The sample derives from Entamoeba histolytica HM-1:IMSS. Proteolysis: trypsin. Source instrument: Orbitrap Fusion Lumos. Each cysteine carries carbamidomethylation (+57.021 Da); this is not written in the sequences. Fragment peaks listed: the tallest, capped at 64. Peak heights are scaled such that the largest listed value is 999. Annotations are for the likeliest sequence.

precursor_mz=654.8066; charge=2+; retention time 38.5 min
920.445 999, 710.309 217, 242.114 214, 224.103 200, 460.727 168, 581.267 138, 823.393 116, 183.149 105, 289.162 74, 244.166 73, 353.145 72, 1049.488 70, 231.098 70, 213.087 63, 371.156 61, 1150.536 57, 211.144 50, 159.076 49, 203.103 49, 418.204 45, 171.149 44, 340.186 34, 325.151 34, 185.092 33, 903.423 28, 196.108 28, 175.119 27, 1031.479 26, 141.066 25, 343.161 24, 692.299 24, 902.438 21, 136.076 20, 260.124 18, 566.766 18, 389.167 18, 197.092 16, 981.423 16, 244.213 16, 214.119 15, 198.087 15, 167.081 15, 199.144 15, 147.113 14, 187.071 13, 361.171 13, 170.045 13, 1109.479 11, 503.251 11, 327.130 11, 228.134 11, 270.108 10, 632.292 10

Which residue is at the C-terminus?
R = arginine.

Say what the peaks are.
Imm-Y = 136.076, b2-H2O = 141.066, b2 = 159.076, y1 = 175.119, internal-PI-CO = 183.149, internal-TT-H2O = 185.092, internal-EG = 187.071, internal-TT = 203.103, internal-PI = 211.144, internal-TE-H2O = 213.087, internal-TE = 231.098, b3-H2O = 242.114, b3 = 260.124, y3 = 289.162, internal-EPI = 340.186, a4 = 361.171, b4-H2O = 371.156, b4 = 389.167, y4 = 418.204, y8++ = 460.727, internal-PIEY = 503.251, y10-H2O++ = 566.766, y5 = 581.267, internal-PIEYE = 632.292, y6-H2O = 692.299, y6 = 710.309, y7 = 823.393, y8-H2O = 902.438, y8-NH3 = 903.423, y8 = 920.445, y9-H2O = 1031.479, y9 = 1049.488, y10 = 1150.536

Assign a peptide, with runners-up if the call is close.
GTTEPIEYEGGR (confidence 99%)